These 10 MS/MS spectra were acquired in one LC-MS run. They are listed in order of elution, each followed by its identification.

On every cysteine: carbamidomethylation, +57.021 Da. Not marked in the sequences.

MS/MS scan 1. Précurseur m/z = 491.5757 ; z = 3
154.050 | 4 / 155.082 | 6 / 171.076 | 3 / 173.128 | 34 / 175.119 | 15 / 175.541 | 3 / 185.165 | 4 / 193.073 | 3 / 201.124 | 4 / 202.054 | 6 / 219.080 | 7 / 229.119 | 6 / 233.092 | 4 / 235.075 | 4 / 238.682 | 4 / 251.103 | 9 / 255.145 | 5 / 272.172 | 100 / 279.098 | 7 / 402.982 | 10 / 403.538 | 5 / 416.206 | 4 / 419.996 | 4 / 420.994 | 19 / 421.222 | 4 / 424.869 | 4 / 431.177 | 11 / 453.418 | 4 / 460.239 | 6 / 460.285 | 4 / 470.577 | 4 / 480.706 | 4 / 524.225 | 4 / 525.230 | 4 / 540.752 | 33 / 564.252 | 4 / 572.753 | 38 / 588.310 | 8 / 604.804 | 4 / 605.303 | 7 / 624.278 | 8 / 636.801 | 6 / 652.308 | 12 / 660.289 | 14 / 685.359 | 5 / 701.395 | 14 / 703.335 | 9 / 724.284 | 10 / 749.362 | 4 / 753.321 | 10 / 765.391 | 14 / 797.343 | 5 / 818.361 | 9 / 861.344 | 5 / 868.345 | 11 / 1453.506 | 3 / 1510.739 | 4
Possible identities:
1. SLKPSVHCM(ox)NQR	99%
Mass error: +1.9 ppm
Peak annotations:
m/z 175.119: y1
m/z 564.252: y4
m/z 724.284: y5
m/z 861.344: y6
m/z 431.177: y6++
m/z 480.706: y7++
m/z 524.225: y8++
m/z 572.753: y9++
m/z 636.801: y10++
m/z 424.869: y10+++
m/z 201.124: b2
m/z 660.289: y5-CH4SO
m/z 797.343: y6-CH4SO
m/z 540.752: y9-CH4SO++
m/z 604.804: y10-CH4SO++
m/z 173.128: a2
m/z 421.222: internal PSVH

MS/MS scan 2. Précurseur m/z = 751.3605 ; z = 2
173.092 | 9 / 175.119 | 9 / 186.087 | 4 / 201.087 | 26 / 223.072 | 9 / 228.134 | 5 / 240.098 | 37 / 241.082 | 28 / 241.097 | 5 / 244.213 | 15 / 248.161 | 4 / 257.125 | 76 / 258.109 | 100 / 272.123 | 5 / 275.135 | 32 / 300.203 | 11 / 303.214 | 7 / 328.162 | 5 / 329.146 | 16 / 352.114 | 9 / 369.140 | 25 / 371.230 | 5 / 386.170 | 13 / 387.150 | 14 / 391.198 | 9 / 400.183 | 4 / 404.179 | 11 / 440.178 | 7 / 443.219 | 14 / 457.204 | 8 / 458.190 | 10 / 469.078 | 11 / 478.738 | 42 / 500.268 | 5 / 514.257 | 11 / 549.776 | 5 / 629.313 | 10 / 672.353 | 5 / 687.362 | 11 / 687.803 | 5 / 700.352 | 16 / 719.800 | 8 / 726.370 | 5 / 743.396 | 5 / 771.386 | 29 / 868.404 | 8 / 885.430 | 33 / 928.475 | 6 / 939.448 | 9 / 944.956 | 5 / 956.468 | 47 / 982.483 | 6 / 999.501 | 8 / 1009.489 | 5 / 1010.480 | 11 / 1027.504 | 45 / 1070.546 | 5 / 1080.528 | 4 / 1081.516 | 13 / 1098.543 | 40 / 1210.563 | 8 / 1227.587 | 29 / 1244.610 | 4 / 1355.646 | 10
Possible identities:
1. KLEEEAANAAAEQQ	99%
Mass error: +0.6 ppm
Source protein: 20 kDa antigen (EHI_057670, C4M6Z9)
Residues: 197-210
Peak annotations:
m/z 275.135: y2
m/z 404.179: y3
m/z 371.230: b3
m/z 500.268: b4
m/z 629.313: b5
m/z 700.352: b6
m/z 771.386: b7
m/z 885.430: b8
m/z 443.219: b8++
m/z 956.468: b9
m/z 478.738: b9++
m/z 1027.504: b10
m/z 514.257: b10++
m/z 1098.543: b11
m/z 549.776: b11++
m/z 1227.587: b12
m/z 1355.646: b13
m/z 257.125: y2-H2O
m/z 258.109: y2-NH3
m/z 386.170: y3-H2O
m/z 387.150: y3-NH3
m/z 457.204: y4-H2O
m/z 458.190: y4-NH3
m/z 868.404: b8-NH3
m/z 939.448: b9-NH3
m/z 1009.489: b10-H2O
m/z 1010.480: b10-NH3
m/z 1080.528: b11-H2O
m/z 1081.516: b11-NH3
m/z 1210.563: b12-NH3
m/z 672.353: a6
m/z 743.396: a7
m/z 928.475: a9
m/z 1070.546: a11
m/z 173.092: internal EA-CO
m/z 186.087: internal AN
m/z 201.087: internal EA
m/z 272.123: internal EAA
m/z 328.162: internal AANA
m/z 329.146: internal AEQ
m/z 400.183: internal AAEQ

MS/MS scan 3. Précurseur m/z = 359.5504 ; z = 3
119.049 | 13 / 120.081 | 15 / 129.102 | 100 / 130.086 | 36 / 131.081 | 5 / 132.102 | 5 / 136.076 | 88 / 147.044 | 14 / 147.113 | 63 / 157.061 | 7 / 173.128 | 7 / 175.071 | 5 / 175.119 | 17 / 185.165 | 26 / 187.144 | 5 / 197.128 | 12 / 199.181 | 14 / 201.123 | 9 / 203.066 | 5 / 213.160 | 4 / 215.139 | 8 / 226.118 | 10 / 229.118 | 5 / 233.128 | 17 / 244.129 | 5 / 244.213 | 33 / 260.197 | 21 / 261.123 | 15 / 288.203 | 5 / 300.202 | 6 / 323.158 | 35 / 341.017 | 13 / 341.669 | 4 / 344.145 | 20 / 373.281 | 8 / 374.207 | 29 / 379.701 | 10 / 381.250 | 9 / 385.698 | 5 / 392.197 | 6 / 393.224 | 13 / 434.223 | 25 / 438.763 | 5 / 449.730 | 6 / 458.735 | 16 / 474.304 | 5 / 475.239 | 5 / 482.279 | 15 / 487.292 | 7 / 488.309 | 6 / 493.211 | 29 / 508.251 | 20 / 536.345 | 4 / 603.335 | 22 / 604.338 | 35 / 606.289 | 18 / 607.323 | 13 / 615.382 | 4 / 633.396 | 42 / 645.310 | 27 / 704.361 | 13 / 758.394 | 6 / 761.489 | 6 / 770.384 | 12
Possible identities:
1. ISDKPYLIK	99%
Mass error: +1.5 ppm
Source protein: Coronin (EHI_122800, C4M5M6)
Residues: 79-87
Peak annotations:
m/z 147.113: y1
m/z 260.197: y2
m/z 373.281: y3
m/z 187.144: y3++
m/z 536.345: y4
m/z 633.396: y5
m/z 761.489: y6
m/z 381.250: y6++
m/z 438.763: y7++
m/z 482.279: y8++
m/z 201.123: b2
m/z 704.361: b6
m/z 129.102: y1-H2O
m/z 130.086: y1-NH3
m/z 173.128: a2
m/z 374.207: internal PYL
m/z 487.292: internal PYLI
m/z 136.076: Imm-Y
Another precursor seems to contribute: YGTLHDAFR (3+, m/z 360.51): y1 175.119, y3 393.224, y4 508.251, y5 645.310, y6 758.394

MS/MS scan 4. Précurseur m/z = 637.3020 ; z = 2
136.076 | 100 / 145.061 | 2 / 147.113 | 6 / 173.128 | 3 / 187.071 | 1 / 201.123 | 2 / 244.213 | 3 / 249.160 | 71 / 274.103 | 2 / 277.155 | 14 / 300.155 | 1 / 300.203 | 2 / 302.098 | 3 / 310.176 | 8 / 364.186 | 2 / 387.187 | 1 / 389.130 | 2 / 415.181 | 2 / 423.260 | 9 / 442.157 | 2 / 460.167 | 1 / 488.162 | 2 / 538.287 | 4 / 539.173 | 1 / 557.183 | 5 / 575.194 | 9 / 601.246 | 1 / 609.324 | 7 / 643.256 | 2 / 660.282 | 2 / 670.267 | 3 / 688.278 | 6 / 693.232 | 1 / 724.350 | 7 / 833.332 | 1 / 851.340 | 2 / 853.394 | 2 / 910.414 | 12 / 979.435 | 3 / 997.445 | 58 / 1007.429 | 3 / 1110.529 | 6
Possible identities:
1. YLSGEDADLYK	99%
Mass error: +1.6 ppm
Source protein: 60S ribosomal protein L5, putative (EHI_006860, C4LU56)
Residues: 206-216
Peak annotations:
m/z 147.113: y1
m/z 310.176: y2
m/z 423.260: y3
m/z 538.287: y4
m/z 609.324: y5
m/z 724.350: y6
m/z 853.394: y7
m/z 910.414: y8
m/z 997.445: y9
m/z 1110.529: y10
m/z 277.155: b2
m/z 364.186: b3
m/z 851.340: b8
m/z 979.435: y9-H2O
m/z 833.332: b8-H2O
m/z 249.160: a2
m/z 145.061: internal SG
m/z 173.128: internal LS-CO
m/z 187.071: internal GE
m/z 201.123: internal LS
m/z 274.103: internal SGE
m/z 300.155: internal ADL
m/z 302.098: internal GED
m/z 387.187: internal LSGE
m/z 389.130: internal SGED
m/z 415.181: internal DADL
m/z 136.076: Imm-Y

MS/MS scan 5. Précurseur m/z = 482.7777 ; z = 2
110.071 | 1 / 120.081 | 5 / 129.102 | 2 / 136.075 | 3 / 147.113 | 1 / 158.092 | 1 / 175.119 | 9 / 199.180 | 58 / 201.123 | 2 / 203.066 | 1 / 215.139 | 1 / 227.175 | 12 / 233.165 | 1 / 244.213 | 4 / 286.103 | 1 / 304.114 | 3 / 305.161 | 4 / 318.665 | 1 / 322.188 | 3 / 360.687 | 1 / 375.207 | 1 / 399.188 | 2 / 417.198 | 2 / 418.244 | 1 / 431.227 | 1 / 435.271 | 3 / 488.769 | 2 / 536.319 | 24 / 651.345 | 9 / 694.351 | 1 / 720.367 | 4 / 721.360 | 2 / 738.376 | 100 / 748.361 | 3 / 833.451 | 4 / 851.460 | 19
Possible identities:
1. LLSDTLFR	99%
Mass error: +2.0 ppm
Source protein: 3-ketoacyl-CoA synthase (EHI_111000, C4M5I2)
Residues: 291-298
Peak annotations:
m/z 175.119: y1
m/z 322.188: y2
m/z 435.271: y3
m/z 536.319: y4
m/z 651.345: y5
m/z 738.376: y6
m/z 851.460: y7
m/z 227.175: b2
m/z 158.092: y1-NH3
m/z 305.161: y2-NH3
m/z 418.244: y3-NH3
m/z 720.367: y6-H2O
m/z 360.687: y6-H2O++
m/z 833.451: y7-H2O
m/z 199.180: a2
m/z 201.123: internal LS
m/z 203.066: internal SD
m/z 215.139: internal TL
m/z 286.103: internal SDT-H2O
m/z 304.114: internal SDT
m/z 417.198: internal LSDT
m/z 120.081: Imm-F

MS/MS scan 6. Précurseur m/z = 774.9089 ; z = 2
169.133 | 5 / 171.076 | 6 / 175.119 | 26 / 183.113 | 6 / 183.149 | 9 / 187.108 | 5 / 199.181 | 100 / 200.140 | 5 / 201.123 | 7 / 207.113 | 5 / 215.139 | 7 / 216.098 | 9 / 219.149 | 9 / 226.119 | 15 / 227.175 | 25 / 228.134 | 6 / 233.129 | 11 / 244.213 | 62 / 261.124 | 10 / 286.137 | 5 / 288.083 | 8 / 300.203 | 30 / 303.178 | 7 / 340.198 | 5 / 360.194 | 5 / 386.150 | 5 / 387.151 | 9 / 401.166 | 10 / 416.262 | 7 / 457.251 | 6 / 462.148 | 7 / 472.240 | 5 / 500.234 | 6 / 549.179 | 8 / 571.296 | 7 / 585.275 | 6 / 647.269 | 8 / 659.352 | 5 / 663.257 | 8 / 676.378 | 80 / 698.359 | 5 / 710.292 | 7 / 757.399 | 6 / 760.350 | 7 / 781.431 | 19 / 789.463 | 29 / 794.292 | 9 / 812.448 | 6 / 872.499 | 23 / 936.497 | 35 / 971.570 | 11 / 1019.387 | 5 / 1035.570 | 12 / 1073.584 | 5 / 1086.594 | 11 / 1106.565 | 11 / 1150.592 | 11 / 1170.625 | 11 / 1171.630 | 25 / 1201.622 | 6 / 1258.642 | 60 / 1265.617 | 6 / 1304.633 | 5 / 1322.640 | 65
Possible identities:
1. IIGDDVM(ox)LPYLQR	99%
Mass error: +1.0 ppm
Peak annotations:
m/z 175.119: y1
m/z 303.178: y2
m/z 416.262: y3
m/z 676.378: y5
m/z 789.463: y6
m/z 936.497: y7
m/z 1035.570: y8
m/z 1150.592: y9
m/z 1265.617: y10
m/z 1322.640: y11
m/z 227.175: b2
m/z 760.350: b7
m/z 659.352: y5-NH3
m/z 872.499: y7-CH4SO
m/z 971.570: y8-CH4SO
m/z 1086.594: y9-CH4SO
m/z 1201.622: y10-CH4SO
m/z 1258.642: y11-CH4SO
m/z 1304.633: y11-H2O
m/z 199.181: a2
m/z 233.129: internal PY-CO
m/z 261.124: internal PY
m/z 286.137: internal IGD
m/z 288.083: internal GDD
m/z 360.194: internal VM(ox)L
m/z 387.151: internal GDDV
m/z 401.166: internal IGDD
m/z 457.251: internal VM(ox)LP

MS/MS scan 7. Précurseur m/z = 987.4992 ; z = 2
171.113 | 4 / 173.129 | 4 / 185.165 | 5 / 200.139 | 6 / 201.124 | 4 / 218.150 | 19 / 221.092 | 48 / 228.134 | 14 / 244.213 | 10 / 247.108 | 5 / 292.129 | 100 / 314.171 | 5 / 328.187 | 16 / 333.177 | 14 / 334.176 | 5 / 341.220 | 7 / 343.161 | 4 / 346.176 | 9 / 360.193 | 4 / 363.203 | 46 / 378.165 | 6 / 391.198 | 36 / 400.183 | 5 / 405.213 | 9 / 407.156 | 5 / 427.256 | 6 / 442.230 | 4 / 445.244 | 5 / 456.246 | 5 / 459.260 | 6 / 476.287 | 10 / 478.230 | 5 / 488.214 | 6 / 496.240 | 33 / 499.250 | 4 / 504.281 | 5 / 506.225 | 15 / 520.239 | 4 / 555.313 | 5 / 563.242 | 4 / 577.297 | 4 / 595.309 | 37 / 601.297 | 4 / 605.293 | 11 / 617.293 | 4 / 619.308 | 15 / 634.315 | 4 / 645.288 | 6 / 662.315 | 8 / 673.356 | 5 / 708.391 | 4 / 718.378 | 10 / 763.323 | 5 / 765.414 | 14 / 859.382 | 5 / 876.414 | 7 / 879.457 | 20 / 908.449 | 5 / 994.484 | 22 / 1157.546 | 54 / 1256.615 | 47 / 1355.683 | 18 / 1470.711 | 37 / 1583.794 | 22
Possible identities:
1. YGAVIDVVYDNGIVYDAK	99%
Mass error: +2.9 ppm
Source protein: 60S acidic ribosomal protein P0 (EHI_090400, B1N2Z3)
Residues: 192-209
Peak annotations:
m/z 218.150: y2
m/z 333.177: y3
m/z 496.240: y4
m/z 595.309: y5
m/z 708.391: y6
m/z 765.414: y7
m/z 879.457: y8
m/z 994.484: y9
m/z 1157.546: y10
m/z 1256.615: y11
m/z 1355.683: y12
m/z 1470.711: y13
m/z 1583.794: y14
m/z 221.092: b2
m/z 292.129: b3
m/z 391.198: b4
m/z 504.281: b5
m/z 619.308: b6
m/z 718.378: b7
m/z 200.139: y2-H2O
m/z 201.124: y2-NH3
m/z 478.230: y4-H2O
m/z 577.297: y5-H2O
m/z 601.297: b6-H2O
m/z 363.203: a4
m/z 476.287: a5
m/z 171.113: internal AV
m/z 228.134: internal GAV
m/z 314.171: internal DVV
m/z 328.187: internal VID
m/z 341.220: internal GAVI
m/z 378.165: internal VYD
m/z 400.183: internal DNGI
m/z 427.256: internal VIDV

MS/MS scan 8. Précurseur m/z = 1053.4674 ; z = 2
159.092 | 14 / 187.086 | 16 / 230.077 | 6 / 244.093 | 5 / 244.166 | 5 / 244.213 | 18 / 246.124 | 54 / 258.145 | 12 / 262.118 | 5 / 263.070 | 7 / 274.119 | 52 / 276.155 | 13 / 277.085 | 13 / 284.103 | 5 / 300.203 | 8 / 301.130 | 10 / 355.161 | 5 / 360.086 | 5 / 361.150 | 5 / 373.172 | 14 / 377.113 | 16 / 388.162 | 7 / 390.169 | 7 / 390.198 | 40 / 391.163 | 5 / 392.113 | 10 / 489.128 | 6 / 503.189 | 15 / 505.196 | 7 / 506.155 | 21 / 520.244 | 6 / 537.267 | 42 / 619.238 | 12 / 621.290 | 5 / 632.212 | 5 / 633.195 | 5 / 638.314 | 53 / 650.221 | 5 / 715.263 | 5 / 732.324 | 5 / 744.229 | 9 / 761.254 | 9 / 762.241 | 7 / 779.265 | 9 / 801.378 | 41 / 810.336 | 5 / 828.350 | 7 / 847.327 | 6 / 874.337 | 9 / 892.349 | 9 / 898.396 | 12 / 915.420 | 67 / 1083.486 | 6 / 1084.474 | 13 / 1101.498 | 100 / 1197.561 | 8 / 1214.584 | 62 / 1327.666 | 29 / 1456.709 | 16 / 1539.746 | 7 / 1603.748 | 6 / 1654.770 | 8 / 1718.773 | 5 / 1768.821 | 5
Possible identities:
1. SWNDM(ox)ELLWNYTFNEK	99%
Mass error: +0.1 ppm
Source protein: Actin-related protein 2 (EHI_111050, C4M5I6)
Residues: 76-91
Peak annotations:
m/z 276.155: y2
m/z 390.198: y3
m/z 537.267: y4
m/z 638.314: y5
m/z 801.378: y6
m/z 915.420: y7
m/z 1101.498: y8
m/z 1214.584: y9
m/z 1327.666: y10
m/z 1456.709: y11
m/z 1603.748: y12
m/z 1718.773: y13
m/z 274.119: b2
m/z 388.162: b3
m/z 503.189: b4
m/z 650.221: b5
m/z 779.265: b6
m/z 892.349: b7
m/z 258.145: y2-H2O
m/z 373.172: y3-NH3
m/z 520.244: y4-NH3
m/z 621.290: y5-NH3
m/z 898.396: y7-NH3
m/z 1083.486: y8-H2O
m/z 1084.474: y8-NH3
m/z 1197.561: y9-NH3
m/z 1539.746: y12-CH4SO
m/z 1654.770: y13-CH4SO
m/z 1768.821: y14-CH4SO
m/z 632.212: b5-H2O
m/z 633.195: b5-NH3
m/z 715.263: b6-CH4SO
m/z 761.254: b6-H2O
m/z 762.241: b6-NH3
m/z 828.350: b7-CH4SO
m/z 874.337: b7-H2O
m/z 246.124: a2
m/z 230.077: internal ND
m/z 244.093: internal NE
m/z 262.118: internal FN
m/z 263.070: internal DM(ox)
m/z 277.085: internal M(ox)E
m/z 301.130: internal WN
m/z 377.113: internal NDM(ox)
m/z 390.169: internal M(ox)EL
m/z 391.163: internal FNE
m/z 392.113: internal DM(ox)E
m/z 505.196: internal DM(ox)EL
m/z 506.155: internal NDM(ox)E
m/z 159.092: Imm-W

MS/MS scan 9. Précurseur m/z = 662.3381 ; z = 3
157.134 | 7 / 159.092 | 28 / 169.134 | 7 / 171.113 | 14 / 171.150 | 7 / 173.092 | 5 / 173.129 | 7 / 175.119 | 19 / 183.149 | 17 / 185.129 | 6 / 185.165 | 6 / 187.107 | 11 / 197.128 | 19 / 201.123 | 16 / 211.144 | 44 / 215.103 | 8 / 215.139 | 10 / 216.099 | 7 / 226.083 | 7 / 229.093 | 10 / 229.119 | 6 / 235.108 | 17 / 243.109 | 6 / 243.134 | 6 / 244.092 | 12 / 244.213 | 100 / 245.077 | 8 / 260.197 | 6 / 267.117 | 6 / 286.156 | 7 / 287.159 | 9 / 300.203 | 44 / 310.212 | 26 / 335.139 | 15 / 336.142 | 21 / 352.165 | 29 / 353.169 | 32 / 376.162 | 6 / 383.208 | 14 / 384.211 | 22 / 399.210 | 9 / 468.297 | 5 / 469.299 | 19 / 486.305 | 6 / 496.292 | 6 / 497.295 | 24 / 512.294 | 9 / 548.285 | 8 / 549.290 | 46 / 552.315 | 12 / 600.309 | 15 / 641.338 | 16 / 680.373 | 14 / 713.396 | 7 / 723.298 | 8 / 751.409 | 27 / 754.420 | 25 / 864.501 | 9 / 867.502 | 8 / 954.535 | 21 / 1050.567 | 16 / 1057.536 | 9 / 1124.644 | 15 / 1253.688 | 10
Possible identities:
1. YSTENQLVDALAQTYLR	90%
Mass error: +1.2 ppm
Source protein: E3 ubiquitin-protein ligase (EHI_030770, C4M1E6)
Residues: 1168-1184
Peak annotations:
m/z 175.119: y1
m/z 552.315: y4
m/z 680.373: y5
m/z 751.409: y6
m/z 864.501: y7
m/z 1050.567: y9
m/z 723.298: b6
Another precursor seems to contribute: AVNNFWEGLSILEISHR (3+, m/z 662.35): b2 171.113, y3 399.210, y4 512.294, y5 641.338, y6 754.420, y7 867.502, y8 954.535, y10 1124.644, y11 1253.688

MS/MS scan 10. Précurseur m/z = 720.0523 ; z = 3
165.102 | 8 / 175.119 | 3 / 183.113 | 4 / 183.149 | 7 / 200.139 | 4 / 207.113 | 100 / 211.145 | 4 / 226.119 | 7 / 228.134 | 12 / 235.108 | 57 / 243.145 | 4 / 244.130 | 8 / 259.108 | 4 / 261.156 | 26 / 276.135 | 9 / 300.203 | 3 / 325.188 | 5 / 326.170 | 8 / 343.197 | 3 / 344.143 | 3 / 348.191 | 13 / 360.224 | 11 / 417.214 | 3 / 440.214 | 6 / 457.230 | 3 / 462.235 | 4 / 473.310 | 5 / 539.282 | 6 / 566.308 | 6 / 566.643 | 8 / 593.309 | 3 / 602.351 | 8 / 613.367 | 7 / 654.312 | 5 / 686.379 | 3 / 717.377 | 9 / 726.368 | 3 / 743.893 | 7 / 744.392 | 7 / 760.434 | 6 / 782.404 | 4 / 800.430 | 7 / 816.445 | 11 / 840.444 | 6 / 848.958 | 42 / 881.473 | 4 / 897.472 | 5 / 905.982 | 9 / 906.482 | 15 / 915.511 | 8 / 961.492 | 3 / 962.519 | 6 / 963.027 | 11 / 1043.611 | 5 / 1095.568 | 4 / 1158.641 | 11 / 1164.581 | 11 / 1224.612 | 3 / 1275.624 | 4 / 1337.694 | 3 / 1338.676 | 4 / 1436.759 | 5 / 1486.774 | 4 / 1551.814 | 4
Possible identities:
1. SFLNPLDNVDKVVDEIVNK	99%
Mass error: +1.5 ppm
Source protein: Uncharacterized protein (EHI_150120, C4M215)
Residues: 104-122
Peak annotations:
m/z 261.156: y2
m/z 360.224: y3
m/z 473.310: y4
m/z 602.351: y5
m/z 717.377: y6
m/z 816.445: y7
m/z 915.511: y8
m/z 1043.611: y9
m/z 1158.641: y10
m/z 686.379: y12++
m/z 1486.774: y13
m/z 743.893: y13++
m/z 800.430: y14++
m/z 848.958: y15++
m/z 905.982: y16++
m/z 962.519: y17++
m/z 235.108: b2
m/z 348.191: b3
m/z 462.235: b4
m/z 243.145: y2-H2O
m/z 244.130: y2-NH3
m/z 343.197: y3-NH3
m/z 840.444: y15-NH3++
m/z 897.472: y16-NH3++
m/z 207.113: a2
m/z 183.149: internal PL-CO
m/z 200.139: internal LN-CO
m/z 211.145: internal PL
m/z 228.134: internal LN
m/z 325.188: internal LNP
m/z 326.170: internal PLD
m/z 344.143: internal VDE
m/z 440.214: internal NPLD
m/z 457.230: internal VDEI
m/z 539.282: internal PLDNV
m/z 654.312: internal PLDNVD
m/z 744.392: y13++ iso1
m/z 906.482: y16++ iso1
m/z 963.027: y17++ iso1

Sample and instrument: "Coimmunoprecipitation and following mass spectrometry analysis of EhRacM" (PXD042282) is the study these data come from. organism=Entamoeba histolytica HM-1:IMSS. Sample details: strain: HM-1:IMSS; material: trophozoites; genotype: empty vector (pEhEx-HA mock); treatment: DSP crosslinking; medium: BIS medium; extract: anti-HA co-immunoprecipitation eluate. Proteins were subjected to digestion with trypsin. Run on Orbitrap Fusion Lumos.